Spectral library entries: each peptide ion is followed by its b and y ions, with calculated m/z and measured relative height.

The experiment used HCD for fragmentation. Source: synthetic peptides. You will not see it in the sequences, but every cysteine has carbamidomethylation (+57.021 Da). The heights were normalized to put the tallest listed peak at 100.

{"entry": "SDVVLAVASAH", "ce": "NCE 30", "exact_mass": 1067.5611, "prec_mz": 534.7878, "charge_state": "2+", "peak_list": [[156.077, 30, "y_1"], [203.066, 22, "b_2"], [227.114, 14, "y_2"], [302.135, 100, "b_3"], [314.146, 22, "y_3"], [334.690, 2, "y_7++"], [385.183, 30, "y_4"], [401.203, 35, "b_4"], [484.251, 34, "y_5"], [514.287, 7, "b_5"], [555.289, 69, "y_6"], [585.324, 8, "b_6"], [668.373, 76, "y_7"], [684.393, 2, "b_7"], [767.441, 37, "y_8"], [866.509, 5, "y_9"]]}

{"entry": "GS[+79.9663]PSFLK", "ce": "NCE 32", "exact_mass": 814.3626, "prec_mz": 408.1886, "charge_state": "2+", "peak_list": [[147.113, 100, "y_1"], [225.027, 14, "b_2"], [260.197, 35, "y_2"], [296.179, 25, "y_5++"], [407.265, 19, "y_3"], [494.297, 74, "y_4"], [591.350, 47, "y_5"]]}

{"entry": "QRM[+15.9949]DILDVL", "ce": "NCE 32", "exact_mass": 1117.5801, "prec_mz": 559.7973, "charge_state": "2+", "peak_list": [[132.102, 16, "y_1"], [231.170, 14, "y_2"], [274.118, 6, "b_4++"], [285.167, 1, "b_2"], [330.660, 11, "b_5++"], [387.202, 3, "b_6++"], [432.202, 1, "b_3"], [444.716, 23, "b_7++"], [547.229, 24, "b_4"], [660.313, 31, "b_5"], [773.397, 16, "b_6"], [888.424, 100, "b_7"], [987.493, 9, "b_8"]]}

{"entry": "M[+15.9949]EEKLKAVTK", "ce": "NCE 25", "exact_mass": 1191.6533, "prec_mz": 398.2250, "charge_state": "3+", "peak_list": [[147.113, 44, "y_1"], [174.118, 2, "y_3++"], [209.637, 7, "y_4++"], [248.160, 39, "y_2"], [273.684, 23, "y_5++"], [277.085, 19, "b_2"], [324.157, 2, "b_5++"], [330.226, 18, "y_6++"], [347.229, 23, "y_3"], [388.205, 17, "b_6++"], [394.274, 28, "y_7++"], [406.128, 14, "b_3"], [418.266, 100, "y_4"], [423.723, 11, "b_7++"], [458.795, 58, "y_8++"], [473.257, 12, "b_8++"], [523.316, 49, "y_9++"], [523.781, 21, "b_9++"], [534.223, 7, "b_4"], [546.361, 22, "y_5"], [647.307, 10, "b_5"], [659.445, 10, "y_6"], [775.402, 3, "b_6"], [787.540, 2, "y_7"]]}

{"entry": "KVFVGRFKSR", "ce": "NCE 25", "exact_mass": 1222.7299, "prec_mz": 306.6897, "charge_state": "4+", "peak_list": [[175.119, 9, "y_1"], [228.171, 3, "b_2"], [262.151, 13, "y_2"], [283.840, 2, "y_7+++"], [332.863, 5, "y_8+++"], [365.886, 2, "y_9+++"], [375.239, 8, "b_3"], [375.722, 100, "y_6++"], [390.246, 1, "y_3"], [425.256, 62, "y_7++"], [498.791, 39, "y_8++"], [537.314, 2, "y_4"]]}

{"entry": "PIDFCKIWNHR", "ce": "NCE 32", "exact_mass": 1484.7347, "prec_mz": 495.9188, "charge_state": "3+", "peak_list": [[175.119, 25, "y_1"], [211.144, 13, "b_2"], [306.654, 3, "y_4++"], [312.178, 11, "y_2"], [326.171, 15, "b_3"], [363.196, 3, "y_5++"], [426.221, 26, "y_3"], [427.243, 8, "y_6++"], [473.239, 6, "b_4"], [507.259, 22, "y_7++"], [580.793, 30, "y_8++"], [612.300, 100, "y_4"], [633.270, 6, "b_5"], [638.306, 66, "y_9++"], [694.848, 38, "y_10++"], [725.384, 52, "y_5"], [761.365, 6, "b_6"], [853.479, 22, "y_6"], [874.449, 1, "b_7"], [1013.510, 10, "y_7"], [1160.578, 2, "y_8"]]}

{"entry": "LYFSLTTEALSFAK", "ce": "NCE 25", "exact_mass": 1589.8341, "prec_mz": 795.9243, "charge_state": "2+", "peak_list": [[147.113, 5, "y_1"], [218.150, 6, "y_2"], [277.155, 79, "b_2"], [365.218, 7, "y_3"], [424.223, 14, "b_3"], [452.250, 20, "y_4"], [511.255, 11, "b_4"], [540.800, 2, "y_10++"], [565.334, 7, "y_5"], [624.339, 6, "b_5"], [636.372, 13, "y_6"], [657.851, 14, "y_12++"], [725.387, 2, "b_6"], [739.382, 6, "y_13++"], [765.414, 15, "y_7"], [866.462, 37, "y_8"], [967.509, 100, "y_9"], [1026.514, 4, "b_9"], [1080.594, 29, "y_10"], [1139.598, 2, "b_10"], [1167.626, 62, "y_11"], [1314.694, 87, "y_12"], [1477.757, 4, "y_13"]]}

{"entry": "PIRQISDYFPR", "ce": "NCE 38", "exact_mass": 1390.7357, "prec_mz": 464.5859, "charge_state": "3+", "peak_list": [[175.119, 40, "y_1"], [184.126, 3, "b_3++"], [210.124, 1, "y_3++"], [211.144, 6, "b_2"], [248.156, 31, "b_4++"], [272.172, 66, "y_2"], [304.698, 3, "b_5++"], [348.214, 4, "b_6++"], [367.245, 32, "b_3"], [405.727, 8, "b_7++"], [419.240, 38, "y_3"], [495.304, 42, "b_4"], [582.303, 100, "y_4"], [591.307, 17, "y_9++"], [608.388, 9, "b_5"], [647.849, 35, "y_10++"], [697.330, 35, "y_5"], [784.362, 39, "y_6"], [810.447, 43, "b_7"], [897.446, 5, "y_7"], [973.510, 3, "b_8"], [1025.505, 7, "y_8"]]}